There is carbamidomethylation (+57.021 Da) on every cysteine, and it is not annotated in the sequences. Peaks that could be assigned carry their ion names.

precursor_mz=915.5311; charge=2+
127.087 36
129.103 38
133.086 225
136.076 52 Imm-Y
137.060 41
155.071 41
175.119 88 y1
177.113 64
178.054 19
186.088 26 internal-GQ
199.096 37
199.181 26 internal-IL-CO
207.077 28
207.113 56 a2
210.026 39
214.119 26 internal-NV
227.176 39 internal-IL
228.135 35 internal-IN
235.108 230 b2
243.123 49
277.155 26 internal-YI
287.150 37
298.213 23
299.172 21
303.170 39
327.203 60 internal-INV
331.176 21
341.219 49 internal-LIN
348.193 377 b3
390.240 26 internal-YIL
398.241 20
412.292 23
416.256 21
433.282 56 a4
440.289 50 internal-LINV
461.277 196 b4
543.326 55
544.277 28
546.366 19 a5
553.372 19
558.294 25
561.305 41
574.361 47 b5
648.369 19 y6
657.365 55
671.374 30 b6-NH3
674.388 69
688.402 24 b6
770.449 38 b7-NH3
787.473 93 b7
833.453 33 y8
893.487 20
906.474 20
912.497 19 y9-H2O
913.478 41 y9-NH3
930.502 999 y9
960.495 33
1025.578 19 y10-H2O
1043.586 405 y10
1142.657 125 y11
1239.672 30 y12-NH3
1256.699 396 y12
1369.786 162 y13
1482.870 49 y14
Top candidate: AYILINVIPGQTSSVVR
Chance of being right: 99%
PTMs: none
Molecular formula: C83H140N22O24
Protein match: Putative Transcriptional regulator, AsnC family (Modular protein) (NITINOP_3200, A0A0S4KUS7)
Protein positions: 59-75
Precursor neutral mass: 1829.048 Da
Order not shown by the fragments: A1-Y2, G10-Q11, T12-V16

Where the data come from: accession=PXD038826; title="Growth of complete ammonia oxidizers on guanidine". This sample is of Candidatus Nitrospira inopinata origin. For digestion, trypsin was used. Acquisition: HCD on Q Exactive HF.